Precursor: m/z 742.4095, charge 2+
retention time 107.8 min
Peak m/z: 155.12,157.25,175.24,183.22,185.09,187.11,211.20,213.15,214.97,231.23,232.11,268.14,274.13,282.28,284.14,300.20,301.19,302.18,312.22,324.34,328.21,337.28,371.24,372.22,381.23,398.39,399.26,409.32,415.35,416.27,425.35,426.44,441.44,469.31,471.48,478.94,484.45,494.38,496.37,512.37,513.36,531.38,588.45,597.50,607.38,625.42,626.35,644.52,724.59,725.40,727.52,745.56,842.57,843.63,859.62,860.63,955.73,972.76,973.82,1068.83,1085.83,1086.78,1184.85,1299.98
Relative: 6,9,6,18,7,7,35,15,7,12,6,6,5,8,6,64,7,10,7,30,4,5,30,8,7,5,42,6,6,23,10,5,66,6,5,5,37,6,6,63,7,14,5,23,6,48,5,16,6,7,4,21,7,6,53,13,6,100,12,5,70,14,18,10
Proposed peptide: SPDVLLNTLDALGR
Confidence in the match: 0.99
Molecular formula: C64H110N18O22
Monoisotopic mass: 1482.8042 Da
Matched intensity: 68%
Bonds covered: 10 of 13
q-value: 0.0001
Taxon: Deinococcus radiodurans
Precursor neutral mass: 1482.804 Da
Residues whose order the peaks leave open: S1-P2, A11-G13
Fragment annotation: {"157.25": "a2 or y1-H2O", "175.24": "y1", "185.09": "b2", "282.28": "b3-H2O", "300.20": "b3", "328.21": "y3-NH3", "371.24": "a4", "381.23": "b4-H2O", "398.39": "y4-H2O", "399.26": "b4", "416.27": "y4", "484.45": "a5", "494.38": "b5-H2O", "512.37": "b5", "531.38": "y5", "597.50": "a6", "607.38": "b6-H2O", "625.42": "b6", "626.35": "b6 iso1", "644.52": "y6", "727.52": "y7-H2O", "745.56": "y7", "842.57": "y8-NH3", "859.62": "y8", "860.63": "y8 iso1", "972.76": "y9", "973.82": "y9 iso1", "1085.83": "y10", "1086.78": "y10 iso1", "1184.85": "y11", "1299.98": "y12"}

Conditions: The peptides come from proteins digested with trypsin. Method used for fragmentation: HCD. Fragment m/z values are accurate only to about 0.5.